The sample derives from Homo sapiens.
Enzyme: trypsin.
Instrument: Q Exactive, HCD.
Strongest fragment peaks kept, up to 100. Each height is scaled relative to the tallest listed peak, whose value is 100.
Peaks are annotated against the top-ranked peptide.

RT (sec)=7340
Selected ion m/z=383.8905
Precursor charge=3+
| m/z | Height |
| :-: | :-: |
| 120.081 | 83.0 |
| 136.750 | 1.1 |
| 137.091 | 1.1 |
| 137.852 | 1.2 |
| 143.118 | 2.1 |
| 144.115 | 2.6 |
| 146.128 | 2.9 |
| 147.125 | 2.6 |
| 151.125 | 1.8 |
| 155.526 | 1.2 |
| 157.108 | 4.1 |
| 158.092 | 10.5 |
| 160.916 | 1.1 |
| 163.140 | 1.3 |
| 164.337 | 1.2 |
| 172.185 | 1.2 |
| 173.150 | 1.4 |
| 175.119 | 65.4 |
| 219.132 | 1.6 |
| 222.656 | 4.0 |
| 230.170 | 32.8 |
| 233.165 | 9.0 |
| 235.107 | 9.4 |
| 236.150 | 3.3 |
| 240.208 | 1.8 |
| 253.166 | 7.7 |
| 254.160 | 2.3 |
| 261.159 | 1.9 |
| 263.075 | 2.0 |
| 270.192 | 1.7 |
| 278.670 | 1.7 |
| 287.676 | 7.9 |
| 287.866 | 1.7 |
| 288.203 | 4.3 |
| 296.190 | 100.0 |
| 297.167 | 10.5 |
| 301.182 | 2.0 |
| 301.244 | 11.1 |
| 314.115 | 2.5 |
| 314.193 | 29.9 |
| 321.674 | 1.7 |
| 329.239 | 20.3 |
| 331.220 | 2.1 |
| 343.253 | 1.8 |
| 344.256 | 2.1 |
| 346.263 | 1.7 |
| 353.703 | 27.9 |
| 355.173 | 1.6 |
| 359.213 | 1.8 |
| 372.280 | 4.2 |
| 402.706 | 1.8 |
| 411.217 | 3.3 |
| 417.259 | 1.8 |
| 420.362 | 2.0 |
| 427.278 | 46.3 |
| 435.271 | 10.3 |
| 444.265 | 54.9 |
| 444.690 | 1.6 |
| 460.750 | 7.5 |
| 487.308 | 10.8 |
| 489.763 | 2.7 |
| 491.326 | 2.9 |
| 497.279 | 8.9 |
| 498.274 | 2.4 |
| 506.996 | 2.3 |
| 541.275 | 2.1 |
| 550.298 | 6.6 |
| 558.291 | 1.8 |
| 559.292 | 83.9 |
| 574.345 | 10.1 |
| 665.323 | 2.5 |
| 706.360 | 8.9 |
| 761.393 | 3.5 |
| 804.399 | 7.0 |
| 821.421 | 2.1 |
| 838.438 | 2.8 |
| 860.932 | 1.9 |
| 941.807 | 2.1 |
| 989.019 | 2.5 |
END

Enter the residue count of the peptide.
The peptide is 7 residues long.

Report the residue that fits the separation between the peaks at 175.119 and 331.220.
For a gap of 156.101, the match is arginine (R), with residue mass 156.101.

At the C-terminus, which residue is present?
Arginine, symbol R.

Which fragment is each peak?
y1 = 175.119, y2 = 331.220, y3^2 = 222.656, y4^2 = 296.190, y5^2 = 353.703, y6 = 821.421, y6^2 = 411.217, b1 = 329.239, b2 = 444.265, b3 = 559.292, b4 = 706.360, y1-H2O = 157.108, y1-NH3 = 158.092, y2-NH3 = 314.193, y3-NH3 = 427.278, y4-NH3 = 574.345, y4-NH3^2 = 287.676, y6-NH3 = 804.399, y6-NH3^2 = 402.706, a1 = 301.244, internal FL-CO = 233.165, internal FL = 261.159, internal LR = 270.192, internal FLR = 417.259, F immonium = 120.081, whole tag = 230.170

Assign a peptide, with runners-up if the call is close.
1. [+229.1629]-VDDFLRR (99%)

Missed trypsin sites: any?
1; cleavage was missed after R6.

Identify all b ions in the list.
b1, b2, b3 and b4.

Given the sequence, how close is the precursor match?
We calculate m/z 383.8908, so the error is -0.7 ppm.

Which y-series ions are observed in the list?
y1, y2, y3, y4, y5 and y6.